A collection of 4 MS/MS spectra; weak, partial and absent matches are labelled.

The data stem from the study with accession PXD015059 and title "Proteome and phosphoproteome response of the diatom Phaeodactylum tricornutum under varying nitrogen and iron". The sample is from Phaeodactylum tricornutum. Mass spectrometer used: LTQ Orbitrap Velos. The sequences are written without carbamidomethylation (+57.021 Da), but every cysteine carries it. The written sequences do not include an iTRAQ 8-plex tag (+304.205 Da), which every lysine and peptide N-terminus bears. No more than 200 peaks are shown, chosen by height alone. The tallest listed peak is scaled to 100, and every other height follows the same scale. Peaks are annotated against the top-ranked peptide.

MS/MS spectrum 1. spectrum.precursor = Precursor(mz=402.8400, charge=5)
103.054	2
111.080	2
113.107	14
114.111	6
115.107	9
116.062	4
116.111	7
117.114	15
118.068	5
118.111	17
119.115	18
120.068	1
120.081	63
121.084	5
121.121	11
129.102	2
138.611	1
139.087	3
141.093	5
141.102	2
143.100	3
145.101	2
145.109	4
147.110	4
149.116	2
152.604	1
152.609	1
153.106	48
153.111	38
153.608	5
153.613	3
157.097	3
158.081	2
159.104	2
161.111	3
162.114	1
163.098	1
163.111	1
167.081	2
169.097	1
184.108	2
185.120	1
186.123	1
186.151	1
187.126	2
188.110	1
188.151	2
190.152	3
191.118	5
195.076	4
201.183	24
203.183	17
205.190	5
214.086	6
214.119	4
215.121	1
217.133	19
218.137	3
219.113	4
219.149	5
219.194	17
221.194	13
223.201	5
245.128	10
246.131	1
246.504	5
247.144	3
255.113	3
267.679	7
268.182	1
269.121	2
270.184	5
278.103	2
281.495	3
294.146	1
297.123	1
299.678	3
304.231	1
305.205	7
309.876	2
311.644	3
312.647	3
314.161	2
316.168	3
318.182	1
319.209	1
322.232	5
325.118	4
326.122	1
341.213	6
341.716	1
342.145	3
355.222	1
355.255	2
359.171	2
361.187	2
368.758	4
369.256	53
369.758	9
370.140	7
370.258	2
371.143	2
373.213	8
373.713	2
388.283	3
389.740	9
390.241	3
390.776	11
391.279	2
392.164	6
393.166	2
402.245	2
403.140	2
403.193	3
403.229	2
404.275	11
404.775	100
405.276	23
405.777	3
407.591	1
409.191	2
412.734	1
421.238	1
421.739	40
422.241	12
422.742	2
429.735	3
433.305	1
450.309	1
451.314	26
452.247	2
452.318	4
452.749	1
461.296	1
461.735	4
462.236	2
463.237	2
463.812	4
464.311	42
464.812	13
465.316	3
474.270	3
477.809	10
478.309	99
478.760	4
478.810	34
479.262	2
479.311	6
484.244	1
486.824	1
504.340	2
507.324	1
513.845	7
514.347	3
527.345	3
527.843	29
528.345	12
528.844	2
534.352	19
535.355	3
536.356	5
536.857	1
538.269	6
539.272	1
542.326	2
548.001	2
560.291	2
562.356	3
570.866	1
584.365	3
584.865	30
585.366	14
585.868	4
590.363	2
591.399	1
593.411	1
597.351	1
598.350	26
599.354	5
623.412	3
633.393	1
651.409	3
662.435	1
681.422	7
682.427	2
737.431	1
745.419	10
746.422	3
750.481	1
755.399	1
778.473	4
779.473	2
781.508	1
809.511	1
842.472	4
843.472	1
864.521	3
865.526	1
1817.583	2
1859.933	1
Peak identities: y1 (451.31); y2 (598.35); y2²⁺ (299.68); y3 (745.42); y3²⁺ (373.21); y4 (842.47); y4²⁺ (421.74); y5²⁺ (478.76); b1²⁺ (369.26); b2²⁺ (404.78); b3²⁺ (478.31); b4²⁺ (527.84); b5²⁺ (584.87); b6²⁺ (633.39); y1-H2O (433.31); y2-CH4SO (534.35); y2-CH4SO²⁺ (267.68); y3-CH4SO (681.42); y3-CH4SO²⁺ (341.21); y4-CH4SO (778.47); y4-CH4SO²⁺ (389.74); int(VN-CO) (186.12); int(AF-CO) (191.12); int(VN) (214.12); int(PF-CO) (217.13); int(AF) (219.11); int(FV-CO) (219.15); int(PF) (245.13); int(FV) (247.14); int(AFV) (318.18); int(NPF) (359.17); int(FVN) (361.19); int(PFM[Oxidation]) (392.16); tag reporter (113.11); tag reporter (114.11); tag reporter (115.11); tag reporter (116.11); tag reporter (117.11); tag reporter (118.11); tag reporter (119.12); tag reporter (121.12); int(VN)+i (215.12); int(PF-CO)+i (218.14); int(PF)+i (246.13); y2-CH4SO²⁺+i (268.18); y3-CH4SO²⁺+i (341.72); b1²⁺+i (369.76); b1²⁺+2i (370.26); y3²⁺+i (373.71); y4-CH4SO²⁺+i (390.24); int(PFM[Oxidation])+i (393.17); b2²⁺+i (405.28); b2²⁺+2i (405.78); y4²⁺+i (422.24); y4²⁺+2i (422.74); y1+i (452.32); b3²⁺+i (478.81); y5²⁺+i (479.26); b3²⁺+2i (479.31); b4²⁺+i (528.35); b4²⁺+2i (528.84); y2-CH4SO+i (535.36); b5²⁺+i (585.37); b5²⁺+2i (585.87); y2+i (599.35); y3-CH4SO+i (682.43); y3+i (746.42); y4-CH4SO+i (779.47); y4+i (843.47)
First choice: KAFVNPFM[Oxidation]K
Reliability: firm
Molecular formula: C73[13C]21H152N21[15N]3O21S
Cleavages seen: 8 of 8

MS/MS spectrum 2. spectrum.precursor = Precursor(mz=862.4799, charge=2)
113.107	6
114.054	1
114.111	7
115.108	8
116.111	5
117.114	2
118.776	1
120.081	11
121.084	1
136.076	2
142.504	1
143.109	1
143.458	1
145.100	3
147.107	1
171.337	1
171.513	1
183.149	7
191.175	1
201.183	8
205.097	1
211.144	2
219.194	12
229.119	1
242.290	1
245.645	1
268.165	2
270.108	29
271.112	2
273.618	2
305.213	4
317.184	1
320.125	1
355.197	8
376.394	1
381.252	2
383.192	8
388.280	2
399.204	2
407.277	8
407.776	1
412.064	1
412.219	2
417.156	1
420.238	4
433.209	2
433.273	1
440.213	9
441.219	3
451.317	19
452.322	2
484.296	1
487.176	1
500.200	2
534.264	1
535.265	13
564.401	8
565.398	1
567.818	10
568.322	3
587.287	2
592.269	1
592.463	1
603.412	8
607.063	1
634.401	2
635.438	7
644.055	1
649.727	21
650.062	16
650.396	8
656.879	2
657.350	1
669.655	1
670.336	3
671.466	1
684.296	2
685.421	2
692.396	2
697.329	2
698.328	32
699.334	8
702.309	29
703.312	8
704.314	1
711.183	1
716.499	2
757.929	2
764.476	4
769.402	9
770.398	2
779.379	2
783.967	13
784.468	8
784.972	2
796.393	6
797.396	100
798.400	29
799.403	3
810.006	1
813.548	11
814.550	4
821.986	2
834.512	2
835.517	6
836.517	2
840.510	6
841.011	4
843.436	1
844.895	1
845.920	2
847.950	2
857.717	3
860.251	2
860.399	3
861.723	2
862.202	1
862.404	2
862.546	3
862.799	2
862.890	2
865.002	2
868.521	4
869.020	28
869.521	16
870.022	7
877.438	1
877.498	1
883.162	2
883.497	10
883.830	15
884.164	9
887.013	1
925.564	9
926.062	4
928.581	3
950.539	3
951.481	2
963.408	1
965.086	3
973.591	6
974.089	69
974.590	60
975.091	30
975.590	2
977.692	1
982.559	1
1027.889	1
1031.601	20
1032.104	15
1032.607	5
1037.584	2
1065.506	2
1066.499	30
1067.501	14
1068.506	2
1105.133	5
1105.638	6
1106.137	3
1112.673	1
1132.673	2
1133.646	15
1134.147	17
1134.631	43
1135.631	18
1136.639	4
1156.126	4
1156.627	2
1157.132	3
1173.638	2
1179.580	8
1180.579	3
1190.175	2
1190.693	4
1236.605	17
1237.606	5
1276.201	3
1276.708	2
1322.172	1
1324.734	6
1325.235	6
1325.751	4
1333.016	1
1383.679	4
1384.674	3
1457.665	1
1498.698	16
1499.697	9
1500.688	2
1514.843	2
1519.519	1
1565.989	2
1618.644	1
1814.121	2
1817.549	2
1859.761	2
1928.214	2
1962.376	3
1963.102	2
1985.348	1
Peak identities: nothing assigned
First choice: unassigned

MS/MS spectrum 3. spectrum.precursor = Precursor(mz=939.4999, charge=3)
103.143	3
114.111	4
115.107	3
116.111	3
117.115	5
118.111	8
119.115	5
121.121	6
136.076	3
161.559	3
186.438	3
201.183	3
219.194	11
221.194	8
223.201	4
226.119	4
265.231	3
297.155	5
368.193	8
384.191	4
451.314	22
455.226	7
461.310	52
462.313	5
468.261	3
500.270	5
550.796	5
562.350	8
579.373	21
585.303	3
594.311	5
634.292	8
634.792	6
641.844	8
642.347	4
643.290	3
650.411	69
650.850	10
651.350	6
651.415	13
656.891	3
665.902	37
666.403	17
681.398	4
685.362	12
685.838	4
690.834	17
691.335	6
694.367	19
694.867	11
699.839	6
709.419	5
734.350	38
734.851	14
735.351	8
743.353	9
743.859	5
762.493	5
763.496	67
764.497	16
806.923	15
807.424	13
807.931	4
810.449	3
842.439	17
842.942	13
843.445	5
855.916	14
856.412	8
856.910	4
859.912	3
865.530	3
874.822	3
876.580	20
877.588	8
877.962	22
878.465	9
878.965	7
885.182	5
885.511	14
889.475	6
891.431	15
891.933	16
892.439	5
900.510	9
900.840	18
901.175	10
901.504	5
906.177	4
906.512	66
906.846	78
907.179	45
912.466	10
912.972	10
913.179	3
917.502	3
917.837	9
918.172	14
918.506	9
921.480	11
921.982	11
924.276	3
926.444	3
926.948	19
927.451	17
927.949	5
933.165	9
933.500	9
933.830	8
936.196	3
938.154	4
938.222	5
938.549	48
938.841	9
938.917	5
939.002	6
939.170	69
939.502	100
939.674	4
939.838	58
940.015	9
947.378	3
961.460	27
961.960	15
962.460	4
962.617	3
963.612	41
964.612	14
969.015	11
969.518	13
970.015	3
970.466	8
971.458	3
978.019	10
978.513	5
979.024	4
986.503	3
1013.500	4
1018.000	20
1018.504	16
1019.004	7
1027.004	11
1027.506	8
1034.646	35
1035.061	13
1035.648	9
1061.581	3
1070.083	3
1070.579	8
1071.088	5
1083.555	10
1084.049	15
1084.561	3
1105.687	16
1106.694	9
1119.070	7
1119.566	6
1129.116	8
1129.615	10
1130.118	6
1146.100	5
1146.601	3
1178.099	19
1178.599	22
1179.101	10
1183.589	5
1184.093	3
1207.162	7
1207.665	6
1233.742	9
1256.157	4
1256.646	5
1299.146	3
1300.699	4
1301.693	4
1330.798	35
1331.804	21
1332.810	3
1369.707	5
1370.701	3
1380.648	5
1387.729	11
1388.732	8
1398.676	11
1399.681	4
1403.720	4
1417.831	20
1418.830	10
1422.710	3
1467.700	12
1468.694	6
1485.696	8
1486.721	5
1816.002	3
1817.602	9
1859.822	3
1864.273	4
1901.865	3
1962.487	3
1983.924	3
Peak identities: nothing assigned
First choice: not identified

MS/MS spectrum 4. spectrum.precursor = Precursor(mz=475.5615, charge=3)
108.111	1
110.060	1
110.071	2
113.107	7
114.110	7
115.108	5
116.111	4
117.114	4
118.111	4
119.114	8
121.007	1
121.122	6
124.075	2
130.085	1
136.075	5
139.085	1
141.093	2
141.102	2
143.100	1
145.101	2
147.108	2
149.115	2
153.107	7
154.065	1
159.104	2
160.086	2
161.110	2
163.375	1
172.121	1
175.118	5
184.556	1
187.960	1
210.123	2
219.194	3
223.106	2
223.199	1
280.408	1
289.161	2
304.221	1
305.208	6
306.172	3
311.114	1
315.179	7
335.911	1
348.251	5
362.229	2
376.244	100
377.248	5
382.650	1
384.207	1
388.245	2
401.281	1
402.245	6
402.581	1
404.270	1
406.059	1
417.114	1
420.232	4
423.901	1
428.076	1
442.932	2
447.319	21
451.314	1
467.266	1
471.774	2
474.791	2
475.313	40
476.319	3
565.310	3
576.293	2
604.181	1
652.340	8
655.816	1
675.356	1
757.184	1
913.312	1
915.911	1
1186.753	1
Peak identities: nothing assigned
First choice: no peptide assigned